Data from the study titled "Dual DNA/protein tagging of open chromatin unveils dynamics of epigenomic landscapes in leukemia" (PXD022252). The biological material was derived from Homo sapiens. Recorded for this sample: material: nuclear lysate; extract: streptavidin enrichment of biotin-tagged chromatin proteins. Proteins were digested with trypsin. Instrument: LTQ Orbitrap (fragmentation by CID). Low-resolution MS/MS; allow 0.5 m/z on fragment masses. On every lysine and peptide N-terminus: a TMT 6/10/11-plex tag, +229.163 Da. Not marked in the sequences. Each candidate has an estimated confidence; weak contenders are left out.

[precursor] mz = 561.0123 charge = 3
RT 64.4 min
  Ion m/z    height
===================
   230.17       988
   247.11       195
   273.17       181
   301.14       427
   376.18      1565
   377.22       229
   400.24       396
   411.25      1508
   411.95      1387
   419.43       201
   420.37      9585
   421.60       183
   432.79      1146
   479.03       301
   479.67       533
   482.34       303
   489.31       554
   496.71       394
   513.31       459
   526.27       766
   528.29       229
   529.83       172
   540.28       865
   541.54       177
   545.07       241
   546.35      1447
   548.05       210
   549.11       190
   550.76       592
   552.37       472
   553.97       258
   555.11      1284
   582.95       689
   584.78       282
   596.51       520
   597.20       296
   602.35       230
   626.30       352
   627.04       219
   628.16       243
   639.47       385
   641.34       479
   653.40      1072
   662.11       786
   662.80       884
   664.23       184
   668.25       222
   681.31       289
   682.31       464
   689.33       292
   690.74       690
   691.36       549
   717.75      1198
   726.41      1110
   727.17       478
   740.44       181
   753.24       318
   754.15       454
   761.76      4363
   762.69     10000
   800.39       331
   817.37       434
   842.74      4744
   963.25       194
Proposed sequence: AVLITDQSILK + a sodium ion in place of a proton (+21.982 Da) (site open)
How sure: tentative
Labelled peaks: y1 = 376.18, p-H2O^3 = 555.11, b6^2 = 432.79, b10^2 = 653.40, b8^2 = 540.28, y2 = 489.31, y9^2 = 641.34, b3 = 513.31, b1 = 301.14, b2 = 400.24, b4 = 626.30, y3 = 602.35, y1+i = 377.22, y7^2 = 528.29